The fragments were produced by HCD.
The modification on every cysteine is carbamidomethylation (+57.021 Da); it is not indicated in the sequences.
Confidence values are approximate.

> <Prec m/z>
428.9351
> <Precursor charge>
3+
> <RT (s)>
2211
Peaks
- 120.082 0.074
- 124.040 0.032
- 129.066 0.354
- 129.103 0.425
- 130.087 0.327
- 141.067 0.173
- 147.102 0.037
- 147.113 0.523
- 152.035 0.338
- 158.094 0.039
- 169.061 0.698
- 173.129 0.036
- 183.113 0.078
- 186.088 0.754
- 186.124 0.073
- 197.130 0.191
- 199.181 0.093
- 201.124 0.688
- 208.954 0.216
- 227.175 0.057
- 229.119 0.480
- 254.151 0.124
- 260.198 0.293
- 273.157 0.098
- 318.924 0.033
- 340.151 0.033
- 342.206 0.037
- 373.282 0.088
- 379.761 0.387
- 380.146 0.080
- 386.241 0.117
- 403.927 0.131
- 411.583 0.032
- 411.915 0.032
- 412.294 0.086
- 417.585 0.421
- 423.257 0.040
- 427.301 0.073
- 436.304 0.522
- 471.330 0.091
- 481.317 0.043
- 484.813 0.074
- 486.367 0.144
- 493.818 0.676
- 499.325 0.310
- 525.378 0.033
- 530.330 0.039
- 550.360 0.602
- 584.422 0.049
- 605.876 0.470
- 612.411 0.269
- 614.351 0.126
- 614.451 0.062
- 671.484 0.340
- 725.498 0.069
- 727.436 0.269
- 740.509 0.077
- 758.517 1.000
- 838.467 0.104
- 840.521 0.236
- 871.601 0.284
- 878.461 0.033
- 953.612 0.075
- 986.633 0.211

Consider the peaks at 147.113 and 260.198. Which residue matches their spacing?
The match is leucine or isoleucine (L/I): gap 113.085, residue mass 113.084.

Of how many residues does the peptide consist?
12 amino acid residues.

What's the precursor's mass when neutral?
1283.783 Da = 3 × (m/z − 1.00728).

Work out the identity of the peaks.
  758.517 y7
  186.088 b2
  169.061 b2-NH3
  201.124 int. LS
  493.818 y9²⁺
  550.360 y10²⁺
  147.113 y1
  436.304 y8²⁺
  229.119 int. LD
  605.876 y11-NH3²⁺
  129.103 y1-H2O
  379.761 y7²⁺
  671.484 y6
  130.087 y1-NH3
  260.198 y2
  871.601 y8
  986.633 y9
  486.367 y4
  386.241 int. LSGK
  273.157 int. SGK
  199.181 int. LI-CO
  373.282 y3
  412.294 int. GKLI
  183.113 int. LS-H2O
  740.509 y7-H2O
  484.813 y9-H2O²⁺
  427.301 y8-H2O²⁺
  186.124 int. GK
  227.175 int. LI
  423.257 precursor-NH3³⁺
  158.094 a2
  342.206 int. LDL
  173.129 int. LS-CO

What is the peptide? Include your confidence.
1. GQLDLSGKLIIK (confidence 0.99)

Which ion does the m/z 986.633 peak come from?
The signal at m/z 986.633 is annotated y9: the last 9 residues (DLSGKLIIK), charge 1+.